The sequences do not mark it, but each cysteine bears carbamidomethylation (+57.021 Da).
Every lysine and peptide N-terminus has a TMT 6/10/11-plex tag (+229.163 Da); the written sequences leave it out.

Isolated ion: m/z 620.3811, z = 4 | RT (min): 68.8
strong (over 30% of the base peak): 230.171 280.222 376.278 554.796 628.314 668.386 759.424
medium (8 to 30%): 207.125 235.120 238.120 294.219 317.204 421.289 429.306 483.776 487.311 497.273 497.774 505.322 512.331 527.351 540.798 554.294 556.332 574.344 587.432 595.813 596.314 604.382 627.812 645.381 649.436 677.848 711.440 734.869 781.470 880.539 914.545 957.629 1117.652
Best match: KPNAAKPGM[Oxidation]VIYEK
Estimated confidence: very high, 99%
Lower-ranked matches: nothing close
Modified residues: oxidation on M9 | Molecular formula: C102[13C]16H196N22[15N]4O28S | Calculated monoisotopic mass: 2477.4851 Da | Mass error: +4.1 ppm | Explained intensity: 41% | Bonds covered: 7 of 13 | Protein: Rqc2 homolog RqcH (rqcH, B8FSE3) | Measured neutral mass: 2477.495 Da
Fragment assignments:
376.278 → y1 +K
505.322 → y2 +E
668.386 → y3 +Y
781.470 → y4 +I
880.539 → y5 +V
587.432 → b1 +K
294.219 → b1(2+)
649.436 → b6(2+)
604.382 → b11(3+)
487.311 → y2-18
1117.652 → y8-64
711.440 → int(PNAAK)
230.171 → whole tag

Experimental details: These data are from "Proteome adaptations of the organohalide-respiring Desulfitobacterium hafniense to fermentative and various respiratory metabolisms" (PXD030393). The sample analysed here came from Desulfitobacterium hafniense DCB-2. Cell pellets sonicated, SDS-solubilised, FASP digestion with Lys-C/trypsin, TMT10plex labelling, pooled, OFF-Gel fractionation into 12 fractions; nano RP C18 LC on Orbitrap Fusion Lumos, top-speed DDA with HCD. Sample details: strain: DCB-2; material: cells; extract: OFF-Gel peptide fraction; fraction: 12. Protein cleavage by trypsin. Instrument: Orbitrap Fusion Lumos (fragmentation by HCD).